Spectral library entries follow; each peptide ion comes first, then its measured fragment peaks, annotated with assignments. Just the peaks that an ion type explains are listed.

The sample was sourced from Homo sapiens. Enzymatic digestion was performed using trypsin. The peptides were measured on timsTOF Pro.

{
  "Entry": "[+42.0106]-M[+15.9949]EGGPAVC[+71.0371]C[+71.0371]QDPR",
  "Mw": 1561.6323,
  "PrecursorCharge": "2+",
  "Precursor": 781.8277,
  "peaks": [[272.174, 458, "y2"], [283.139, 51, "int(GGPA)"], [369.138, 47, "b4-CH4SO"], [376.117, 100, "b3"], [415.126, 76, "b4-H2O"], [433.137, 361, "b4"], [515.258, 88, "y4"], [530.193, 306, "b5"], [537.232, 106, "b6-CH4SO"], [565.755, 181, "y9²⁺"], [573.230, 126, "a6"], [592.184, 58, "int(C[+71.0371]C[+71.0371]QD)"], [601.227, 373, "b6"], [622.780, 51, "y11²⁺"], [687.301, 155, "y12²⁺"], [689.300, 278, "y5"], [700.295, 190, "b7"], [863.350, 1000, "y6"], [962.419, 327, "y7"], [1130.503, 203, "y9"]]
}
Assignment confidence: 99%